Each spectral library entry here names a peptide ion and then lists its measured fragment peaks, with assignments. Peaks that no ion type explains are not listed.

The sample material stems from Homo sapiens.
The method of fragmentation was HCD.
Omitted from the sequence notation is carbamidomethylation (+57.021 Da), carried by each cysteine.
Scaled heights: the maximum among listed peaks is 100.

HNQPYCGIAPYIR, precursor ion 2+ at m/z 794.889
110.072=38 [immonium H] | 175.119=15 [y1] | 234.099=4 [b2-18] | 235.083=4 [b2-17] |
242.149=17 [int(GIA)] | 243.110=5 [int(NQ)] | 252.109=54 [b2] | 362.157=58 [b3-18] |
363.141=5 [b3-17] | 380.167=25 [b3] | 548.321=20 [y4] | 605.309=9 [y10^2] |
619.358=8 [y5] | 660.828=5 [y11-17^2] | 949.493=8 [y8] | 1112.562=7 [y9] |
1209.608=100 [y10] | 1320.643=8 [y11-17] | 1337.667=16 [y11] | 1338.672=17 [y11 13C] |
1451.713=21 [y12]
How sure: 0.99

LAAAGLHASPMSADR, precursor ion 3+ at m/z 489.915
110.071=32 [immonium H] | 143.082=9 [int(AA)] | 157.133=94 [a2] | 175.119=52 [y1] |
181.108=8 [int(HA-28)] | 185.128=60 [b2] | 200.103=14 [int(AAG)] | 209.103=29 [int(HA)] |
256.165=10 [b3] | 308.171=10 [int(GLH)] | 379.208=12 [int(AGLH)] | 448.213=22 [y4] |
477.215=17 [y9-18^2] | 486.221=61 [y9^2] | 571.273=11 [y11^2] | 579.254=9 [y5] |
606.792=15 [y12^2] | 633.300=9 [y13-18^2] | 642.310=53 [y13^2] | 676.305=75 [y6] |
677.827=30 [y14^2] | 745.324=10 [y7-18] | 763.338=90 [y7] | 816.367=8 [y8-18] |
834.375=100 [y8] | 971.434=48 [y9]
How sure: 0.99

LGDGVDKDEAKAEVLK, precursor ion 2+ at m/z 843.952
129.102=91 [y1-18] | 130.087=22 [y1-17] | 147.113=57 [y1] | 260.196=53 [y2] |
359.267=22 [y3] | 557.258=32 [b6] | 664.816=32 [b13^2] | 701.387=52 [y13^2] |
701.887=58 [y13^2 13C] | 714.355=43 [b14^2] | 770.901=59 [b15^2] | 787.408=33 [y15^2] |
834.947=71 [prec-18^2] | 835.446=100 [prec-17^2] | 929.429=22 [b9] | 1000.464=36 [b10] |
1002.539=45 [y9] | 1130.653=35 [y10] | 1245.673=55 [y11] | 1328.636=25 [b13] |
1427.682=37 [b14]
How sure: 0.99

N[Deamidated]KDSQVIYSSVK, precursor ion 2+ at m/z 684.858
129.104=77 [y1-18] | 130.088=13 [y1-17] | 136.077=5 [immonium Y] | 147.114=29 [y1] |
226.121=56 [b2-18] | 227.106=5 [b2-17] | 244.131=34 [b2] | 246.183=12 [y2] |
333.217=16 [y3] | 341.148=16 [b3-18] | 359.159=40 [b3] | 420.249=31 [y4] |
430.195=14 [int(DSQV)] | 446.193=8 [b4] | 557.227=4 [b5-17] | 574.253=11 [b5] |
583.315=56 [y5] | 627.346=33 [y11^2] | 655.316=7 [b6-18] | 656.300=8 [b6-17] |
673.323=18 [b6] | 675.856=26 [prec-18^2] | 676.353=40 [prec-17^2] | 696.399=62 [y6] |
786.405=15 [b7] | 795.468=44 [y7] | 906.502=9 [y8-17] | 923.533=22 [y8] |
1010.558=54 [y9] | 1125.590=100 [y10]
How sure: 0.99

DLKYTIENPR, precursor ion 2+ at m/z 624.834
136.076=5 [immonium Y] | 175.119=10 [y1] | 201.124=20 [a2] | 229.118=3 [b2] |
242.186=5 [int(LK)] | 255.144=5 [y2-17] | 272.172=8 [y2] | 339.203=4 [b3-18] |
357.214=3 [b3] | 386.215=8 [y3] | 501.773=4 [y8-18^2] | 502.267=8 [b4-18] |
510.778=26 [y8^2] | 515.258=12 [y4] | 520.277=14 [b4] | 567.320=7 [y9^2] |
628.342=17 [y5] | 729.389=65 [y6] | 874.441=4 [y7-18] | 875.434=3 [y7-17] |
892.453=100 [y7] | 1020.548=11 [y8]
How sure: 0.99